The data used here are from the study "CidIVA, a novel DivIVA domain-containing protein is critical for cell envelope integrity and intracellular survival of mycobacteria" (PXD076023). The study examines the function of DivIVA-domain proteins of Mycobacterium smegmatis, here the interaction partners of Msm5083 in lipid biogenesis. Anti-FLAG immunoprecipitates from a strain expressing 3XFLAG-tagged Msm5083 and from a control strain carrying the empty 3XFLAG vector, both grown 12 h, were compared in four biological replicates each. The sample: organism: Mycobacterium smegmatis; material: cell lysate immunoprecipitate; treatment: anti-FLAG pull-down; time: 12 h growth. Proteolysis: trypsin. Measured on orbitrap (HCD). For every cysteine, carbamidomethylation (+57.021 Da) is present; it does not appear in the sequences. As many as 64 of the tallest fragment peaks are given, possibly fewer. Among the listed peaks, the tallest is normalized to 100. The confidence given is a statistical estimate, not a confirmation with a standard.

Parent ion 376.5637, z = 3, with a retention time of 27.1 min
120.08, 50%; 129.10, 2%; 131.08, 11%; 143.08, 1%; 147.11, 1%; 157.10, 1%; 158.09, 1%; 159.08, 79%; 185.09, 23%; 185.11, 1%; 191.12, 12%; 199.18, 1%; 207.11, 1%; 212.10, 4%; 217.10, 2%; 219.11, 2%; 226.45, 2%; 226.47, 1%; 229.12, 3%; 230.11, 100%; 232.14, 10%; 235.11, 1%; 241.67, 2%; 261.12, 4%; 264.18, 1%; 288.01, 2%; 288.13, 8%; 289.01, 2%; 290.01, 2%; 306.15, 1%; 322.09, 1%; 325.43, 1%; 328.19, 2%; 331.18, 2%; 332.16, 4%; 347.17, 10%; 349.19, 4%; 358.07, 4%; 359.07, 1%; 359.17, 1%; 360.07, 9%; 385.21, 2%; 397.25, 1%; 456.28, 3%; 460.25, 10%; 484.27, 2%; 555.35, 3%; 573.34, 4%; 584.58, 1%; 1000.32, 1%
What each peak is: 232.14 y2 +GR, 347.17 y3 +D, 460.25 y4 +I, 573.34 y5 +I, 456.28 b4, 555.35 b5 +V, 158.09 y1-NH3, 328.19 y6-NH3++
Peptide: VKDLVIIDGR (good, 90%)
Monoisotopic mass: 1126.6710 Da; Error: -1.5 ppm; Explained intensity: 11%; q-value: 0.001; Order not fixed by the main ion series: V1-L4, G9-R10